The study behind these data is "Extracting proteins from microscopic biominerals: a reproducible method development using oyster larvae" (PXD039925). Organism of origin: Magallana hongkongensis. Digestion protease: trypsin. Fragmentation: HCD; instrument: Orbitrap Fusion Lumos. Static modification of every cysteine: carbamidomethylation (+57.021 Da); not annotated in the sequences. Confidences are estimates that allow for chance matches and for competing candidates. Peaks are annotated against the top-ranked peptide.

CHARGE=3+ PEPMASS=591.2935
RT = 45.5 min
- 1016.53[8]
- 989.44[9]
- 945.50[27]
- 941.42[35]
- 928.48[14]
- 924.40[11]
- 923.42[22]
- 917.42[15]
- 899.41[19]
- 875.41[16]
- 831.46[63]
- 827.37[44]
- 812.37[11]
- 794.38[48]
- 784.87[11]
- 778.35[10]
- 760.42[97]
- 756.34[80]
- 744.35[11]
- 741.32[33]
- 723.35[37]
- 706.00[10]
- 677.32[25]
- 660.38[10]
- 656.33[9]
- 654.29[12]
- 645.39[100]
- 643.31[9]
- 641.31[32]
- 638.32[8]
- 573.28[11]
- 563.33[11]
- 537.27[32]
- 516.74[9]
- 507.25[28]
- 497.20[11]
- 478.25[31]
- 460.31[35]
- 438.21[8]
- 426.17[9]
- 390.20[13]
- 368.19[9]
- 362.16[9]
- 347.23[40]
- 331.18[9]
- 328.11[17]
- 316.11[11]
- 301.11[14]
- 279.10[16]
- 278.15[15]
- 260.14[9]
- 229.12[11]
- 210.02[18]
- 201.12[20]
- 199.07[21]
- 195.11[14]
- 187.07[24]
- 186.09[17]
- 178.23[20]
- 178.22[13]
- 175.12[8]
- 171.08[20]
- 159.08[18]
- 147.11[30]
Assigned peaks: 147.11 -> y1 +K, 347.23 -> y3 +SI, 460.31 -> y4 +I, 645.39 -> y6 +GQ, 760.42 -> y7 +D, 831.46 -> y8 +A, 945.50 -> y9 +N, 1016.53 -> y10 +A, 260.14 -> b2 +KM, 331.18 -> b3 +A, 478.25 -> b4 +F, 641.31 -> b5 +Y, 756.34 -> b6 +D, 827.37 -> b7 +A, 941.42 -> b8 +N, 928.48 -> y9-NH3, 159.08 -> int(DA-CO), 186.09 -> int(AN), 187.07 -> int(DA), 201.12 -> int(IS), 279.10 -> int(YD), 301.11 -> int(DAN), 426.17 -> int(FYD), 497.20 -> int(AFYD)
What it could be:
- KMAFYDANADGQISIK (very strong)
Elemental formula: C78H122N20O25S; Error: -1.4 ppm; Share of listed intensity explained: 55%; Bond coverage: 12 of 15; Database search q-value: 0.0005; Measured neutral mass: 1770.859 Da